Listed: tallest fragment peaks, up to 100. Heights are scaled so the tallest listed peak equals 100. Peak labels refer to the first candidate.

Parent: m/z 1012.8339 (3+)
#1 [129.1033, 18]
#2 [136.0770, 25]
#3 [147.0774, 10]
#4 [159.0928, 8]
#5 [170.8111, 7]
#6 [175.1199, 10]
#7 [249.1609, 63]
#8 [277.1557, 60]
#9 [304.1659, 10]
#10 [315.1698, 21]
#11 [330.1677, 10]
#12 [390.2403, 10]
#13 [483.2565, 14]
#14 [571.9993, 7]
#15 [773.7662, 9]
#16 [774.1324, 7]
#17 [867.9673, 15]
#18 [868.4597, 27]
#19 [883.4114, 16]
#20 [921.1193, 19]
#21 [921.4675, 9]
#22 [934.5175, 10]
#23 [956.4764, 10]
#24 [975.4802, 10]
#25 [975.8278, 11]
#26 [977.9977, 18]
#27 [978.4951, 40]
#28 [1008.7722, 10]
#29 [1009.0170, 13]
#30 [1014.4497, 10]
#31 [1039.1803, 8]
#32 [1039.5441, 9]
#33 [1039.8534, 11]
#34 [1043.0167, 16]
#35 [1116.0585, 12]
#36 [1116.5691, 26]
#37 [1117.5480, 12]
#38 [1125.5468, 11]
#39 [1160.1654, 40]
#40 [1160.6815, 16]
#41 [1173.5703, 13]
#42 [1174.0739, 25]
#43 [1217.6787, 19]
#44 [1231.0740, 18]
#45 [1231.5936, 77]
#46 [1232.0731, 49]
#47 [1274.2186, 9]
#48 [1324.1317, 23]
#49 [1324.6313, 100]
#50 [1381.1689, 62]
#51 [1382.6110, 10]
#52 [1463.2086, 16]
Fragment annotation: 175.1199 -> y1 +R; 304.1659 -> y2 +E; 1125.5468 -> y9; 867.9673 -> y14(2+); 977.9977 -> y16(2+) +GY; 1116.0585 -> y18(2+) +FE; 1173.5703 -> y19(2+) +D; 1231.0740 -> y20(2+) +D; 1324.1317 -> y21(2+) +W; 277.1557 -> b2 +IY; 390.2403 -> b3 +L; 956.4764 -> b15(2+); 249.1609 -> a2; 330.1677 -> internal VTE; 136.0770 -> Y immonium; 159.0928 -> W immonium; 978.4951 -> y16(2+) iso1; 1116.5691 -> y18(2+) iso1; 1174.0739 -> y19(2+) iso1
First choice: IYLWDDFEGYPLRKDYVTESLEER [90%]
Modifications: none; Formula: C140H202N32O44; Calculated mass: 3035.4553 Da; Intensity explained: 37%; Bonds covered: 10 of 23; Order not fixed by the main ion series: I1-Y2, F7-E8, G9-Y10, P11-D15, Y16-E22

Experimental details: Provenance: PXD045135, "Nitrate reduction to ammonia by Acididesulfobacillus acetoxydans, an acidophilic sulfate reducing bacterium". The biological source of the sample is Acididesulfobacillus acetoxydans. Experimental condition: strain: DSM 29876; material: cells; medium: anoxic basal medium with glycerol and yeast extract; time: mid-exponential phase; treatment: sulfate as electron acceptor (20 mM sulfate). Proteolysis was carried out with trypsin. Mass spectrometer: Orbitrap Exploris 480. Fragmentation method: HCD.